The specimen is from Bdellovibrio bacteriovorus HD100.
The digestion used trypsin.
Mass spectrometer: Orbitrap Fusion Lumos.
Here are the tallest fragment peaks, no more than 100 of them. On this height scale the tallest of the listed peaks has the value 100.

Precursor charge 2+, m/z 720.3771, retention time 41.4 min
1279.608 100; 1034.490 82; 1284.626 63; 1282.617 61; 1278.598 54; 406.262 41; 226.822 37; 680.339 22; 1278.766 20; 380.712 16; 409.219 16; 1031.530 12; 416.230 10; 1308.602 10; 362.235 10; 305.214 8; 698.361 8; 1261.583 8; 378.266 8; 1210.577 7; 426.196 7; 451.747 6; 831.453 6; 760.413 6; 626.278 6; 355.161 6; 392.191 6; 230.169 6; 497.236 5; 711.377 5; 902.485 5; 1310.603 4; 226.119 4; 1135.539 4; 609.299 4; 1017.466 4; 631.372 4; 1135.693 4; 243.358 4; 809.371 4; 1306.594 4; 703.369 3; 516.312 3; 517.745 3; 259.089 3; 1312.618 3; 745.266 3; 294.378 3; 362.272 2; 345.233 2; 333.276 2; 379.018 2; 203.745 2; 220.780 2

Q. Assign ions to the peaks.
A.
intact tag	305.214
PQE internal	355.161
a1	378.266
y3-NH3	392.191
b1	406.262
y3	409.219
PQEA internal	426.196
PQEAA internal	497.236
y9++	517.745
y5	609.299
PQEAAE internal	626.278
b3	631.372
y6	680.339
precursor-H2O++	711.377
b4	760.413
y7	809.371
b5	831.453
b6	902.485
y9-NH3	1017.466
b7	1031.530
y9	1034.490

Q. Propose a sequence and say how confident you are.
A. [TMTpro]-TPQEAAEYAR
P(correct): 99%
Other candidates: none in contention

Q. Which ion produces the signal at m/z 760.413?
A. The signal at m/z 760.413 is annotated b4: the first 4 residues (TPQE), charge 1+.

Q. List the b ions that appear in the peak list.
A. b1, b3, b4, b5, b6 and b7.

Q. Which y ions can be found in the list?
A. y3, y5, y6, y7 and y9.